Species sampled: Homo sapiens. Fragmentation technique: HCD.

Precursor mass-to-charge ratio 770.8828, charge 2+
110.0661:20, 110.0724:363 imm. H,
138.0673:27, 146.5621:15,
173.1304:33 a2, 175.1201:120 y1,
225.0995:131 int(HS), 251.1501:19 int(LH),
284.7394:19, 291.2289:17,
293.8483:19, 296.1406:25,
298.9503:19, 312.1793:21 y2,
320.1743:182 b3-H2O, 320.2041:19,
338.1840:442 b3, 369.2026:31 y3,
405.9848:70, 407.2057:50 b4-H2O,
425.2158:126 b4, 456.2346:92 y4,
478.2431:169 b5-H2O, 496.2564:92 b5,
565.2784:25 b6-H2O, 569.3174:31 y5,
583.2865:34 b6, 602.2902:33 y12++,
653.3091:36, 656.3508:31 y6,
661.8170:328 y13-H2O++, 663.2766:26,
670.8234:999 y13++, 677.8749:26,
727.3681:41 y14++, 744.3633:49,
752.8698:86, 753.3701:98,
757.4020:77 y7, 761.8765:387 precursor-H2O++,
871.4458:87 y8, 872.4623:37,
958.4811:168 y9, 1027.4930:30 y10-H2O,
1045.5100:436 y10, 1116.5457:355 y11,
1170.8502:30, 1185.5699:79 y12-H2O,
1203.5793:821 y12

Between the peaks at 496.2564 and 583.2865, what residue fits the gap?
Here the gap is 87.0301, a match for serine (S) with its residue mass of 87.0320.

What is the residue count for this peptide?
Number of residues: 15.

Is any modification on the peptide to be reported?
None to report.

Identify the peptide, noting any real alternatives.
SLHSASSNTSLSGHR [99%]

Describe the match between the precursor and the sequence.
Expected m/z 770.8768; deviation +7.8 ppm.

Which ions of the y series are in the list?
y1, y2, y3, y4, y5, y6, y7, y8, y9, y10, y11, y12, y13 and y14.

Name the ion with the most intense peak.
The ion observed at m/z 670.8234 is y13++. It represents the last 13 residues (HSASSNTSLSGHR), charge 2+.

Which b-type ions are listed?
b3, b4, b5 and b6.